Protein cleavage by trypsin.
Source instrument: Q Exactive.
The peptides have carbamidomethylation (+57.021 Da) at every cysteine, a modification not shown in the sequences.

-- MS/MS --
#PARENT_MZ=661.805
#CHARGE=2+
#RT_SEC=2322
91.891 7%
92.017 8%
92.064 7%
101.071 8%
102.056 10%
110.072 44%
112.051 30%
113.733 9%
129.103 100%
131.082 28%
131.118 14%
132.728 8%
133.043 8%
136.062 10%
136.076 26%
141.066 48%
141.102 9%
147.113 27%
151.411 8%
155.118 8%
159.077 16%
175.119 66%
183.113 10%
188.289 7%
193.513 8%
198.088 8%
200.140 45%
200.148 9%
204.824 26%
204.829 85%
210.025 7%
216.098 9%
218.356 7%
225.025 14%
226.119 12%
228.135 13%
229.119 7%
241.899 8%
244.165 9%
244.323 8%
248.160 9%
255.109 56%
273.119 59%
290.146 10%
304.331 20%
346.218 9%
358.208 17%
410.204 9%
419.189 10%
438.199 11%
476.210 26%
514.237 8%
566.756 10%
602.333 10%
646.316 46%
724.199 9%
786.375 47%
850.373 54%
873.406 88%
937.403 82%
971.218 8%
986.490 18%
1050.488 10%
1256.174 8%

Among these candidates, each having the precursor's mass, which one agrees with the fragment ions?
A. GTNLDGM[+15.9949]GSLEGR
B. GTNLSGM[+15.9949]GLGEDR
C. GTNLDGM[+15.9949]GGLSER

Answer B: GTNLSGM[+15.9949]GLGEDR. A count of matched b and y ions gives 5 for A, 10 for B and 5 for C.

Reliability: confident, 99%
What each peak is:
| m/z | ion |
|---|---|
| 102.06 | imm. E |
| 131.08 | a2 |
| 141.07 | b2-H2O |
| 159.08 | b2 |
| 175.12 | y1 |
| 228.14 | internal GLG |
| 255.11 | b3-H2O |
| 273.12 | b3 |
| 290.15 | y2 |
| 419.19 | y3 |
| 476.21 | y4 |
| 646.32 | y6 |
| 786.38 | y8-CH4SO |
| 850.37 | y8 |
| 873.41 | y9-CH4SO |
| 937.40 | y9 |
| 986.49 | y10-CH4SO |
| 1050.49 | y10 |